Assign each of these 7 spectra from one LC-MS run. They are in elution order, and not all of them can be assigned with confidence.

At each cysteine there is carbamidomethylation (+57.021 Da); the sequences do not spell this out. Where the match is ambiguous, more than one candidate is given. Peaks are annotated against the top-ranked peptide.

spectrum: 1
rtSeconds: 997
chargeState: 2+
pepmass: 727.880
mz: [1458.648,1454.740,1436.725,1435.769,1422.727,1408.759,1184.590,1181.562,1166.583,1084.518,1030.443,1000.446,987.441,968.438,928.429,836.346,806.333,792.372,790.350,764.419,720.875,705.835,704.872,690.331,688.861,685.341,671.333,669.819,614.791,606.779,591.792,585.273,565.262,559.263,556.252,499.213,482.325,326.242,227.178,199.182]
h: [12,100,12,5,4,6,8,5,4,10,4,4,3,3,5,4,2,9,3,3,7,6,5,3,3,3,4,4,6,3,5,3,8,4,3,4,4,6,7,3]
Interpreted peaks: 792.372 is y_8, 614.791 is y_12(2+), 671.333 is y_13(2+), 227.178 is b_2, 764.419 is b_7, 559.263 is y_6-NH3, 968.438 is y_10-H2O, 199.182 is a_2, 1454.740 is prec
Candidate sequences:
1. IIEIGHTDTSGSPK	about even, 40%

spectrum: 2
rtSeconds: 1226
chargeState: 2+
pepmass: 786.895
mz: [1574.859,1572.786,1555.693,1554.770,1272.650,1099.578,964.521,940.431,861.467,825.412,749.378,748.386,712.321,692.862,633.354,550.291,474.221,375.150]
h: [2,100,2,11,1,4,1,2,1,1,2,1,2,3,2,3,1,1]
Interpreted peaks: 633.354 is y_7, 748.386 is y_8, 861.467 is y_9, 1099.578 is y_11, 550.291 is y_11(2+), 692.862 is y_14(2+), 375.150 is b_4, 474.221 is b_5, 712.321 is b_7, 825.412 is b_8, 940.431 is b_9, 1572.786 is prec
Candidate sequences:
1. STDAVHTLDAGVGTTK	highly likely, 90%
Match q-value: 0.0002 | Residues whose order the peaks leave open: S1-T2, D3-A4, H6-T7, A10-K16

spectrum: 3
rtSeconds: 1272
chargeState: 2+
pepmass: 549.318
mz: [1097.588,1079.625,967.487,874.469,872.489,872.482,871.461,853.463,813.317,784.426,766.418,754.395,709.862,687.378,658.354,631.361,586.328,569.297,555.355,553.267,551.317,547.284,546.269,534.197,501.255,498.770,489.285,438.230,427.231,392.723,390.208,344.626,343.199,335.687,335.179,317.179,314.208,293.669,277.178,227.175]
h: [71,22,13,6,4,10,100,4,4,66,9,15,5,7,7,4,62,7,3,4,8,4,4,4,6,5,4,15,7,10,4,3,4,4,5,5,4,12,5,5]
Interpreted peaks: 390.208 is y_3, 489.285 is y_4, 586.328 is y_5, 293.669 is y_5(2+), 687.378 is y_6, 784.426 is y_7, 392.723 is y_7(2+), 871.461 is y_8, 227.175 is b_2, 314.208 is b_3, 569.297 is y_5-NH3, 766.418 is y_7-H2O, 853.463 is y_8-H2O, 427.231 is y_8-H2O(2+)
Candidate sequences:
1. ILSPTPVTNR	almost certain, 99%
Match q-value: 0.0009 | Residues whose order the peaks leave open: T8-R10

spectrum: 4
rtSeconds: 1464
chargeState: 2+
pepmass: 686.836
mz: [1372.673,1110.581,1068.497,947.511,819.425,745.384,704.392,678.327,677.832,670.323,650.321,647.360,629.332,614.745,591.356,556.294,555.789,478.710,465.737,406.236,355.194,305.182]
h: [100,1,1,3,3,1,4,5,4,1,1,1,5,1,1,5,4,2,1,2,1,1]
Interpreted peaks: 305.182 is y_3, 406.236 is y_4, 704.392 is y_7, 819.425 is y_8, 947.511 is y_9, 1110.581 is y_10, 555.789 is y_10(2+), 629.332 is y_11(2+), 1068.497 is b_9, 677.832 is prec-H2O(2+), 678.327 is prec-NH3(2+), 1372.673 is prec, 556.294 is y_10(2+) iso1
Candidate sequences:
1. N(deam)FYKDNALTTGK	almost certain, 98%
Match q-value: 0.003 | Residues whose order the peaks leave open: N6-L8, T10-K12

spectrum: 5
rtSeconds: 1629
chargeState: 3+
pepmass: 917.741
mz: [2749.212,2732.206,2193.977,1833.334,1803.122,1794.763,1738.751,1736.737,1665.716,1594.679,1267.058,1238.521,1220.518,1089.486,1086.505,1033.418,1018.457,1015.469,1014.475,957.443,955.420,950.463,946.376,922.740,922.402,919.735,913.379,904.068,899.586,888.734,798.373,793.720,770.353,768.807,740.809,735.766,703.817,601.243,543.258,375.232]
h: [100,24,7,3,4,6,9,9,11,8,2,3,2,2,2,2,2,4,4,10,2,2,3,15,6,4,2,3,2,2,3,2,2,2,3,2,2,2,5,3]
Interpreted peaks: 375.232 is y_3, 957.443 is y_8, 1014.475 is y_9, 543.258 is y_10(2+), 1794.763 is b_19, 950.463 is y_9-CH4SO, 1089.486 is y_22-H2O(2+), 798.373 is b_8-NH3
Candidate sequences:
1. VDVNQGTTDVDSPTAAAAGGTM(ox)NYVTR, carrying an aluminium ion in place of three protons (+23.958 Da) at an undetermined site	about even, 40%

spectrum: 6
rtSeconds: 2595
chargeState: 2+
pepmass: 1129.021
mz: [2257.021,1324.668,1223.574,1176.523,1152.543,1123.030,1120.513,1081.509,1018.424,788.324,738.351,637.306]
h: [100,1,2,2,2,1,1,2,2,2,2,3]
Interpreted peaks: 637.306 is y_5, 738.351 is y_6, 1081.509 is y_9, 1152.543 is y_10, 1223.574 is y_11, 788.324 is b_7, 1176.523 is b_11, 1120.513 is prec-NH3(2+), 2257.021 is prec
Candidate sequences:
1. QSGDWDVFVAATNQTSQGW(kyn)R	less likely, 35%

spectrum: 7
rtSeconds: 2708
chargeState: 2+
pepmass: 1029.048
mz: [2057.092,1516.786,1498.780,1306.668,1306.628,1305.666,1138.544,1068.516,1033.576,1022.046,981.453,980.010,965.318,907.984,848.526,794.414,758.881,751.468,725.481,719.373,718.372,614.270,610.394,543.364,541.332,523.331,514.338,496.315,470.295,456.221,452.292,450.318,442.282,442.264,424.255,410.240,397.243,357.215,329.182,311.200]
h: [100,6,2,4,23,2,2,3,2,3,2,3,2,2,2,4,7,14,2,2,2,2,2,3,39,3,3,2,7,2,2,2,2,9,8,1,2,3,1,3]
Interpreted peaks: 718.372 is y_7, 1138.544 is y_11, 1306.628 is y_13, 1516.786 is y_15, 758.881 is y_15(2+), 794.414 is y_16(2+), 357.215 is b_4, 470.295 is b_5, 541.332 is b_6, 751.468 is b_8, 848.526 is b_9, 329.182 is y_3-NH3, 1498.780 is y_15-H2O, 452.292 is b_5-H2O, 523.331 is b_6-H2O, 2057.092 is prec
Candidate sequences:
1. VSGLLAPIPAASN(deam)FTVDGQAK	more likely than not, 75%

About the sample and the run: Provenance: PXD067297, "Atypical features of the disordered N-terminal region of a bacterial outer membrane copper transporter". Taxon: Caulobacter vibrioides NA1000. Caulobacter vibrioides strains with mutated or truncated PcoB (outer membrane copper transporter) and PcoA were compared by proteomics of periplasmic/outer membrane fractions. The study asks how the PcoB N-terminal domain affects PcoA and PcoB abundance and stability. Sample details: strain: NA1000; medium: PYE. The digestion used trypsin. For these measurements the instrument was timsTOF Pro.